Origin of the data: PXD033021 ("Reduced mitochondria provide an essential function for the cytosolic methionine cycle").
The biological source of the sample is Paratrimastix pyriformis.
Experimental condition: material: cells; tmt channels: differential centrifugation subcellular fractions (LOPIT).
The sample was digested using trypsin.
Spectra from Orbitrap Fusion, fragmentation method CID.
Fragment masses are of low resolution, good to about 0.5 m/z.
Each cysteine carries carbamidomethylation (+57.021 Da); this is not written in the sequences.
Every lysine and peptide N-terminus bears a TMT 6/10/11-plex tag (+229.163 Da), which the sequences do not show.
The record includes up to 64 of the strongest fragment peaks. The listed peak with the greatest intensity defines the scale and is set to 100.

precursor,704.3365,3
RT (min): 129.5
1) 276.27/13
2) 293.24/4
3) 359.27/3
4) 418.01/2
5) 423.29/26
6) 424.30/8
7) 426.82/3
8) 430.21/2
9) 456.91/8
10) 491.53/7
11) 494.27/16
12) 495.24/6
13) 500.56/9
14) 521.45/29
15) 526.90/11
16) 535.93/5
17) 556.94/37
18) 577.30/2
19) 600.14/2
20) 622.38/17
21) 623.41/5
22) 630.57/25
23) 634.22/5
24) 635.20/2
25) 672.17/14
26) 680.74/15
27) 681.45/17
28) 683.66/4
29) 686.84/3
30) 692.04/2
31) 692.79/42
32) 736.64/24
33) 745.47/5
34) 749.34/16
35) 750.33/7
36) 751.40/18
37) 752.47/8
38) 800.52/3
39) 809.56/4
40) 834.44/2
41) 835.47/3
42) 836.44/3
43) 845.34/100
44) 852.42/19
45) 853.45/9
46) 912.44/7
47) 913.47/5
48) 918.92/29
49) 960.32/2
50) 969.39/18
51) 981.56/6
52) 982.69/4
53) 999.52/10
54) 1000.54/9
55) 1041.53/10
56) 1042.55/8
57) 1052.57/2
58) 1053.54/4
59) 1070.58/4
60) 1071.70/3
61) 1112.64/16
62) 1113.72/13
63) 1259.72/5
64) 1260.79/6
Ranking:
  EAGFDYEAFTEQAFTR (firm, 99%)
PTMs: only the fixed ones
Molecular formula: C93[13C]4H136N21[15N]O31
Calculated mass: 2109.9846 Da
Explained intensity: 79%
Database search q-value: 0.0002
From protein: Alpha-actinin A (PAPYR_10900, A0ABQ8U4V7)
Species: Paratrimastix pyriformis
Precursor neutral mass: 2109.988 Da
Order not shown by the fragments: G3-D5
Peaks accounted for:
- 845.34: b13(2+)
- 556.94: b8(2+)
- 521.45: b7(2+)
- 423.29: y3
- 630.57: b9(2+)
- 736.64: b11-H2O(2+)
- 852.42: y7
- 969.39: b15(2+)
- 751.40: y6
- 622.38: y5
- 1112.64: b8
- 749.34: b5
- 494.27: y4
- 680.74: b10(2+)
- 1113.72: b8 iso1
- 276.27: y2
- 526.90: y9-H2O(2+)
- 999.52: y8
- 1041.53: b7
- 500.56: y8(2+)
- 853.45: y7 iso1
- 456.91: b6(2+)
- 752.47: y6 iso1
- 424.30: y3 iso1
- 1042.55: b7 iso1
- 912.44: b6
- 750.33: b5 iso1
- 495.24: y4 iso1
- 981.56: y8-H2O
- 745.47: b11(2+)
- 623.41: y5 iso1
- 913.47: b6 iso1
- 1259.72: b9
- 535.93: y9(2+)
- 982.69: y8-H2O iso1
- 1070.58: y9
- 809.56: b12(2+)
- 1053.54: y9-NH3
- 800.52: b12-H2O(2+)
- 835.47: y7-NH3
- 1071.70: y9 iso1
- 426.82: y7(2+)
- 359.27: b1
- 1052.57: y9-H2O
- 834.44: y7-H2O
- 430.21: b2